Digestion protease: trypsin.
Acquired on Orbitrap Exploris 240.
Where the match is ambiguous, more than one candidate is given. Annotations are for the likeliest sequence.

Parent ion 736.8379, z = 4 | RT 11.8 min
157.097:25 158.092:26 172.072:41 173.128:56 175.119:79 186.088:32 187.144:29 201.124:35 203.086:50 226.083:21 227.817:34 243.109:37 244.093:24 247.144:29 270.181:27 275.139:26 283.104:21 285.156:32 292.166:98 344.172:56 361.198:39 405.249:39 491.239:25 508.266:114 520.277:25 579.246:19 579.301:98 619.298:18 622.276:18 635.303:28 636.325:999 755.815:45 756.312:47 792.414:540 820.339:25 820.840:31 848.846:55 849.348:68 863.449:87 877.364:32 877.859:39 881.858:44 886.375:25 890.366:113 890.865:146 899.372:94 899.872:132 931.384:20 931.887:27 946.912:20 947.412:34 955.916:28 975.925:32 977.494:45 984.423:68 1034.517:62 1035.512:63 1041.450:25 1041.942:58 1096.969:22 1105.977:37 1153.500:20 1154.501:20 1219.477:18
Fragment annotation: 175.12 y1 +R; 361.20 y2 +W; 508.27 y3 +F; 579.30 y4 +A; 636.33 y5 +G; 792.41 y7 +GV; 863.45 y8 +A; 977.49 y9 +N; 1034.52 y10 +G; 292.17 b2 +YK; 405.25 b3 +L; 520.28 b4 +D; 635.30 b5 +D; 1153.50 b9; 755.82 b12(2+) +NNE; 820.34 b13(2+) +E; 848.85 b14(2+) +G; 899.37 b15(2+) +T; 955.92 b16(2+) +L; 984.42 b17(2+) +G; 1041.45 b18(2+) +N; 158.09 y1-NH3; 344.17 y2-NH3; 491.24 y3-NH3; 619.30 y5-NH3; 275.14 b2-NH3; 890.37 b15-H2O(2+); 890.87 b15-NH3(2+); 946.91 b16-H2O(2+); 1096.97 b20-NH3(2+); 157.10 int. GV; 172.07 int. GN; 186.09 int. NA; 226.08 int. NE-H2O; 243.11 int. GNA; 244.09 int. NE; 285.16 int. LGN; 756.31 b12(2+) M+1; 820.84 b13(2+) M+1; 849.35 b14(2+) M+1; 899.87 b15(2+) M+1; 947.41 b16-H2O(2+) M+1; 1035.51 y10 M+1; 1154.50 b9 M+1
Peptide: YKLDDMSYHNNEEGTLGNAGVGAFWR
Match probability: 99%
PTMs: none | Theoretical neutral mass: 2943.3246 Da | Precursor mass error: -0.7 ppm | Matched intensity: 85% | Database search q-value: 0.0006 | Observed mass: 2943.322 Da | Order taken from the database: Y1-K2, M6-H9, N10-E12, G20-V21